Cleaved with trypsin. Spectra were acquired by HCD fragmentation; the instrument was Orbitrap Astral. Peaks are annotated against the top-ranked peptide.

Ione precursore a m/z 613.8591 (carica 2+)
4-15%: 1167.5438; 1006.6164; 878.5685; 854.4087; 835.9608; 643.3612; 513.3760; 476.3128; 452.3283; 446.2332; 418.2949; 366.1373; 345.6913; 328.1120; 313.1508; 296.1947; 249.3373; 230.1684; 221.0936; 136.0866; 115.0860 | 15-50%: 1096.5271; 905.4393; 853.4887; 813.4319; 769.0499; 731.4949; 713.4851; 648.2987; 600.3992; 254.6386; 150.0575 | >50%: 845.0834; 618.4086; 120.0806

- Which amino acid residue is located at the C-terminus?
  Methionine, symbol M.

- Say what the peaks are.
  120.0806 imm(F) | 618.4086 b3 | 731.4949 b4 | 600.3992 b3-H2O | 713.4851 b4-H2O | 150.0575 y1 | 878.5685 b5 | 1006.6164 b6 | 221.0936 y2 | 418.2949 b1

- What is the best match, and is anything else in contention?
  (tmtpro)-LISLFQAM (90%) or (tmtpro)-IISLFQAM (10%)
Mass alone cannot separate the I and L versions.

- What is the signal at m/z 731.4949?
  The m/z 731.4949 peak is b4, meaning the first 4 residues (LISL), charge 1+.

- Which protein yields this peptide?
  Plectin (PLEC, Q15149), residues 4159 to 4166 (other genes whose proteins hold it: 1).

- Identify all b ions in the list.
  b1, b3, b4, b5 and b6.